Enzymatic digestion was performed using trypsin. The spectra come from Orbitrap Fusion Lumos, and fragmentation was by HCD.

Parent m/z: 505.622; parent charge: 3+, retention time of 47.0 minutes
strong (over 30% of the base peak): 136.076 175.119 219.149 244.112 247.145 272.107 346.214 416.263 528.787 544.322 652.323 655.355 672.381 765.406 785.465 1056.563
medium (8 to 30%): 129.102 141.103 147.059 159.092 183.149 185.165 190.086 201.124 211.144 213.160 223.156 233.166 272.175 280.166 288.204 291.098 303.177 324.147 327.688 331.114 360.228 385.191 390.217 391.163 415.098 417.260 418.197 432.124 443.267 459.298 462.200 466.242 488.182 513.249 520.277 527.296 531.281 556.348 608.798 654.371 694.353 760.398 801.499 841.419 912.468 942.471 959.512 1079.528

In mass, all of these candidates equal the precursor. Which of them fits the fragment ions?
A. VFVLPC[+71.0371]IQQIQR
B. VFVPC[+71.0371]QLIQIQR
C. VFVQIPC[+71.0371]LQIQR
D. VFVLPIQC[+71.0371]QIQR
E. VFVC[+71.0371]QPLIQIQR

Which one? A, VFVLPC[+71.0371]IQQIQR. How many b and y ions match? 13 for A, 7 for B, 6 for C, 11 for D and 6 for E.

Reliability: 90%
Assignments:
m/z 247.145: b2
m/z 219.149: a2
m/z 672.381: y5
m/z 528.787: y8^2+
m/z 544.322: y4
m/z 346.214: b3
m/z 1056.563: y8
m/z 785.465: y6
m/z 655.355: y5-NH3
m/z 175.119: y1
m/z 244.112: int PC[+71.0371]-CO
m/z 272.107: int PC[+71.0371]
m/z 416.263: y3
m/z 459.298: b4
m/z 303.177: y2
m/z 959.512: y7
m/z 520.277: y8-NH3^2+
m/z 185.165: int VL-CO
m/z 183.149: int LP-CO
m/z 385.191: int LPC[+71.0371]
m/z 513.249: int PC[+71.0371]IQ
m/z 360.228: int FVL
m/z 527.296: y4-NH3
m/z 213.160: int VL
m/z 556.348: b5
m/z 211.144: int LP